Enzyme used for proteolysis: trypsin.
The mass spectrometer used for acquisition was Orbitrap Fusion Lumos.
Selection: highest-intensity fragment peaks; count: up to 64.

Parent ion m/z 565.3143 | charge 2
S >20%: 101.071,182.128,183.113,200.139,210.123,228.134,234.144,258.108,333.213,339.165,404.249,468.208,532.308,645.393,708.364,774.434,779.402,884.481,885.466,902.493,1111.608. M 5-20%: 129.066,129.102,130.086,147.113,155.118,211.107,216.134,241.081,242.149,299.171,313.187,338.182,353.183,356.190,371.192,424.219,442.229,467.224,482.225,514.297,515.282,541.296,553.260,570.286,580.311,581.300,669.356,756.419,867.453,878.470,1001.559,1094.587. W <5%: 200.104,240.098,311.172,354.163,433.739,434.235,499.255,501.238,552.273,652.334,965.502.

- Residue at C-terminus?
  Lysine, written K.

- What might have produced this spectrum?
  QVQELQAVSK
Match confidence: 99%
Alternatives: none in contention

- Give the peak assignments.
  200.139 is a2, 234.144 is y2, 902.493 is y8, 774.434 is y7, 645.393 is y6, 779.402 is b7-H2O, 884.481 is y8-H2O, 339.165 is b3-NH3, 404.249 is y4, 885.466 is y8-NH3, 532.308 is y5, 708.364 is b6-H2O, 101.071 is a1, 468.208 is b4-NH3, 258.108 is int. QE, 333.213 is y3, 210.123 is b2-H2O, 228.134 is b2, 515.282 is y5-NH3, 211.107 is b2-NH3, 147.113 is y1, 129.102 is y1-H2O, 878.470 is b8-H2O, 371.192 is int. QEL, 216.134 is y2-H2O, 442.229 is int. ELQA, 467.224 is b4-H2O, 756.419 is y7-H2O, 338.182 is b3-H2O, 580.311 is b5-H2O, 1001.559 is y9, 514.297 is y5-H2O, 353.183 is int. QEL-H2O, 242.149 is int. LQ, 130.086 is y1-NH3, 313.187 is int. LQA, 299.171 is int. QAV, 356.190 is b3, 965.502 is b9-H2O, 240.098 is int. QE-H2O, 200.104 is int. QA

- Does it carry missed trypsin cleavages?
  Missed sites: 0.

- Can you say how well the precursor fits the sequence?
  The calculated m/z is 565.3142, so the error is +0.1 ppm.